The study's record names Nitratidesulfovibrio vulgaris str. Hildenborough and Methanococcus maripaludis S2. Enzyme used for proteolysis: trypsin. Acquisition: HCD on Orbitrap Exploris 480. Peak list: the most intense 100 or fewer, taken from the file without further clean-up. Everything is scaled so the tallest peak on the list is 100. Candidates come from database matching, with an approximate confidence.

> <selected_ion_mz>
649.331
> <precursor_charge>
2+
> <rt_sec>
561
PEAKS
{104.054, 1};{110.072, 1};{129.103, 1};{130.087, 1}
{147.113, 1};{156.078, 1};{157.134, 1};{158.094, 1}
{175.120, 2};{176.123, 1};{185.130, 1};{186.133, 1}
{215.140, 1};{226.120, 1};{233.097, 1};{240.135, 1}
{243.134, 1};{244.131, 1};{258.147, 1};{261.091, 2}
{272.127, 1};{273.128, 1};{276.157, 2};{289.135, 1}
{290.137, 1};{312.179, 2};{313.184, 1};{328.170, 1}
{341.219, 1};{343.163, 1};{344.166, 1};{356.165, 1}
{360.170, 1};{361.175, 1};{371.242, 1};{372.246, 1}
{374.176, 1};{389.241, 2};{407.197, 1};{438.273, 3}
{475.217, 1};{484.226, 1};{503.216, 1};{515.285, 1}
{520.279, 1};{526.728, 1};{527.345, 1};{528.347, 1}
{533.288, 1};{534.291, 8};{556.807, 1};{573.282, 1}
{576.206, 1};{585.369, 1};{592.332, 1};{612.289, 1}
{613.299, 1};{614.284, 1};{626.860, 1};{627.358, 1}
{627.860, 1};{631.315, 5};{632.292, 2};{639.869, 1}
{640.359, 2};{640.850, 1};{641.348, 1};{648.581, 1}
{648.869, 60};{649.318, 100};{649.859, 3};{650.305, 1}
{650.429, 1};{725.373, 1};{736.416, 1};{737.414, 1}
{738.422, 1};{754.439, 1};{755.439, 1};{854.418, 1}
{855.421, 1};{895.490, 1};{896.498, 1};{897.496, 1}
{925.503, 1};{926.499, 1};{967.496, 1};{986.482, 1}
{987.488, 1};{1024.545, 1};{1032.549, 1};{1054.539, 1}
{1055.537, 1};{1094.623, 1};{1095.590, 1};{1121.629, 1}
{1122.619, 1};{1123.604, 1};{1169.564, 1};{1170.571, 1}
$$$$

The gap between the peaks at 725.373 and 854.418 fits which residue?
Taking the difference yields 129.045, in agreement with glutamate (E), residue mass 129.043.

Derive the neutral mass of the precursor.
1296.647 Da, where the mass equals 2 times (m/z − 1.00728).

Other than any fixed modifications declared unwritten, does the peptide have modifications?
Modifications to report: none.

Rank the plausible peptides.
KDSIELQGDHR
Confidence: secure, 99%
Alternatives: none in contention

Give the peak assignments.
immonium H: 110.072
y1-NH3: 158.094
y1: 175.120
y1+i: 176.123
b2-H2O: 226.120
b2: 244.131
y2: 312.179
y2+i: 313.184
y4: 484.226
y5: 612.289
y6: 725.373
y7: 854.418
y7+i: 855.421
y8: 967.496
b9: 986.482
b9+i: 987.488
y9: 1054.539
y9+i: 1055.537
y10: 1169.564
y10+i: 1170.571